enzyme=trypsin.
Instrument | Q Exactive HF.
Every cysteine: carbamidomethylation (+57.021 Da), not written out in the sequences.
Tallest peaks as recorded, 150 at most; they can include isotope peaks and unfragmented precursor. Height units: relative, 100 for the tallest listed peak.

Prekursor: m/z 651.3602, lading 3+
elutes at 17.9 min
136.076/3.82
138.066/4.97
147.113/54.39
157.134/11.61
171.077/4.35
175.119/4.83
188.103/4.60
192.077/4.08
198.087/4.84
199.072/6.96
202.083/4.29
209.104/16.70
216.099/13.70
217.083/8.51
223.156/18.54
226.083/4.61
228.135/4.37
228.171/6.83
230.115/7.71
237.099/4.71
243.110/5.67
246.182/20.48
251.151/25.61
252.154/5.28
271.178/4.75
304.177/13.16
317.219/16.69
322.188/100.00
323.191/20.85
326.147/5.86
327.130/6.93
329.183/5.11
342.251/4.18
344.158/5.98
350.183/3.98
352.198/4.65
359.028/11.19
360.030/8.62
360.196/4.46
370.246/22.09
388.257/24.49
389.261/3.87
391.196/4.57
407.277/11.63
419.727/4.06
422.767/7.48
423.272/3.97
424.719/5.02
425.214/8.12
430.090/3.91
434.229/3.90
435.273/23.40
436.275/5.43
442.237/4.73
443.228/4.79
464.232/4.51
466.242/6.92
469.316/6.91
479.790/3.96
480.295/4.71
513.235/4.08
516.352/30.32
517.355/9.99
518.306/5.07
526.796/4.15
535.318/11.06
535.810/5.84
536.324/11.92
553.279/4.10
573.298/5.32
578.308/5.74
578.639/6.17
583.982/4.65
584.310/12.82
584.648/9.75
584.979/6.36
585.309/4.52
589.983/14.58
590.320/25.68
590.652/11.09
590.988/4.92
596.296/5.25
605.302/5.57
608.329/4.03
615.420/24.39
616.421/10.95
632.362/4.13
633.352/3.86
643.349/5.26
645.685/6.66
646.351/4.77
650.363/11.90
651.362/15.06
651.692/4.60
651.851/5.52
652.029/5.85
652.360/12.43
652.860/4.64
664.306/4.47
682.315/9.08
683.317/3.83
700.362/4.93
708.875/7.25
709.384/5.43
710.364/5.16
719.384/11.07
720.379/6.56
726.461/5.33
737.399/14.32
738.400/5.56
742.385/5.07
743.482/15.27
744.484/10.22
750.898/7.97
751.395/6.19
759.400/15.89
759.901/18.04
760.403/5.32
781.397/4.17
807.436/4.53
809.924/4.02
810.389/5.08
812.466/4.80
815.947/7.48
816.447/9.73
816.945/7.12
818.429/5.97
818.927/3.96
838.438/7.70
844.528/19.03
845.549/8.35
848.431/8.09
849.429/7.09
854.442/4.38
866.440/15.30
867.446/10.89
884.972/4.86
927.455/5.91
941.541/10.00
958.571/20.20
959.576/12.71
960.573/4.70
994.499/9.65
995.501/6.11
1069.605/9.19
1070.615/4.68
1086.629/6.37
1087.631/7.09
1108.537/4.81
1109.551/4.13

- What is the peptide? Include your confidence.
  LAHLTNSEQNTQVKAAVK [secure, 99%]

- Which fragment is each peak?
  [(147.113, "y1"), (246.182, "y2"), (317.219, "y3"), (388.257, "y4"), (516.352, "y5"), (615.420, "y6"), (743.482, "y7"), (844.528, "y8"), (422.767, "y8++"), (958.571, "y9"), (479.790, "y9++"), (1086.629, "y10"), (708.875, "y13++"), (759.400, "y14++"), (815.947, "y15++"), (589.983, "y16+++"), (322.188, "b3"), (435.273, "b4"), (536.324, "b5"), (737.399, "b7"), (866.440, "b8"), (994.499, "b9"), (1108.537, "b10"), (605.302, "b11++"), (818.429, "b15++"), (228.171, "y2-H2O"), (370.246, "y4-H2O"), (941.541, "y9-NH3"), (1069.605, "y10-NH3"), (643.349, "y12-NH3++"), (700.362, "y13-NH3++"), (807.436, "y15-NH3++"), (304.177, "b3-H2O"), (518.306, "b5-H2O"), (719.384, "b7-H2O"), (360.196, "b7-H2O++"), (848.431, "b8-H2O"), (424.719, "b8-H2O++"), (425.214, "b8-NH3++"), (596.296, "b11-H2O++"), (157.134, "a2"), (407.277, "a4"), (645.685, "precursor-NH3+++"), (651.362, "precursor+++"), (188.103, "int. TN-CO"), (198.087, "int. TN-H2O"), (199.072, "int. SE-H2O"), (202.083, "int. NS"), (209.104, "int. AH"), (216.099, "int. TN"), (217.083, "int. SE"), (223.156, "int. HL-CO"), (228.135, "int. QV"), (230.115, "int. TQ"), (243.110, "int. QN"), (251.151, "int. HL"), (271.178, "int. KAA"), (326.147, "int. QNT-H2O"), (329.183, "int. LTN"), (344.158, "int. QNT"), (352.198, "int. HLT"), (443.228, "int. NTQV"), (466.242, "int. HLTN"), (252.154, "int. HL isotope"), (323.191, "b3 isotope"), (389.261, "y4 isotope"), (423.272, "y8++ isotope"), (436.275, "b4 isotope"), (480.295, "y9++ isotope"), (517.355, "y5 isotope"), (590.320, "y16+++ isotope"), (590.652, "y16+++ 2nd isotope"), (590.988, "y16+++ 3rd isotope"), (616.421, "y6 isotope"), (651.692, "precursor+++ isotope"), (652.029, "precursor+++ 2nd isotope"), (652.360, "precursor+++ 3rd isotope"), (738.400, "b7 isotope"), (744.484, "y7 isotope"), (759.901, "y14++ isotope"), (760.403, "y14++ 2nd isotope"), (816.447, "y15++ isotope"), (816.945, "y15++ 2nd isotope"), (818.927, "b15++ isotope"), (849.429, "b8-H2O isotope"), (867.446, "b8 isotope"), (959.576, "y9 isotope"), (960.573, "y9 2nd isotope"), (995.501, "b9 isotope"), (1070.615, "y10-NH3 isotope"), (1087.631, "y10 isotope")]